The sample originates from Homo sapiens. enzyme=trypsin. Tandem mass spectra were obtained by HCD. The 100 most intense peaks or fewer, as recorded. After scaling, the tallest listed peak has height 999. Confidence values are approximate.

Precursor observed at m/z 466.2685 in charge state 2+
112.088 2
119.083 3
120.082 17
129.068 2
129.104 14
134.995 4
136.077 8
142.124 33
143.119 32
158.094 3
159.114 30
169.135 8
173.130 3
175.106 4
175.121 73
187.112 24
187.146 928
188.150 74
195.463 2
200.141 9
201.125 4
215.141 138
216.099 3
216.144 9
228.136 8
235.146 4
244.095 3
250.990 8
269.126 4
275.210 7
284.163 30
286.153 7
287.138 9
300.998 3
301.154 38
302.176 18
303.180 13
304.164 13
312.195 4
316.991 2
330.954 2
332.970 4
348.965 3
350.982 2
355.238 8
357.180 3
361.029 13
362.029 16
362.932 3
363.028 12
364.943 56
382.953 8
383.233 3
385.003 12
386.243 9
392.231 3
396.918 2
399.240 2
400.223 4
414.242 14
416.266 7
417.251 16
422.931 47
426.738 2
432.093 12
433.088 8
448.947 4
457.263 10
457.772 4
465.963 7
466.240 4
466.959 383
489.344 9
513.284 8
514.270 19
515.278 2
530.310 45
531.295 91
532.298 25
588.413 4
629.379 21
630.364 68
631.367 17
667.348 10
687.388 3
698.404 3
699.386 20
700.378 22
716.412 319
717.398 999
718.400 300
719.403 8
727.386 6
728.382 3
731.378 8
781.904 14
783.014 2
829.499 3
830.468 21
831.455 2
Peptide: TISVNIQ(deam)R 99%
Theoretical neutral mass: 930.5134 Da
Precursor error: +9.7 ppm
Explained intensity: 70%
Protein: SNF-related serine/threonine-protein kinase (SNRK, Q9NRH2)
Position in protein: 739-746
Organism: Homo sapiens
Residues the ladder does not order: T1-I2
Fragment assignments: 112.088 Imm-R-NH3, 158.094 y1-NH3, 159.114 int(SV-CO), 173.130 int(IS-CO), 175.121 y1, 187.112 int(SV), 187.146 a2, 188.150 a2 iso1, 200.141 int(NI-CO), 201.125 int(IS), 215.141 b2, 216.144 b2 iso1, 228.136 int(NI), 284.163 b3-H2O, 286.153 y2-H2O, 287.138 y2-NH3, 301.154 int(SVN), 302.176 b3, 304.164 y2, 357.180 int(NIQ(deam)), 383.233 b4-H2O, 399.240 y3-H2O, 400.223 y3-NH3, 414.242 int(ISVN), 417.251 y3, 457.263 prec-H2O++, 513.284 y4-H2O, 514.270 y4-NH3, 515.278 y4-NH3 iso1, 531.295 y4, 532.298 y4 iso1, 630.364 y5, 631.367 y5 iso1, 699.386 y6-H2O, 700.378 y6-NH3, 717.398 y6, 718.400 y6 iso1, 719.403 y6 iso2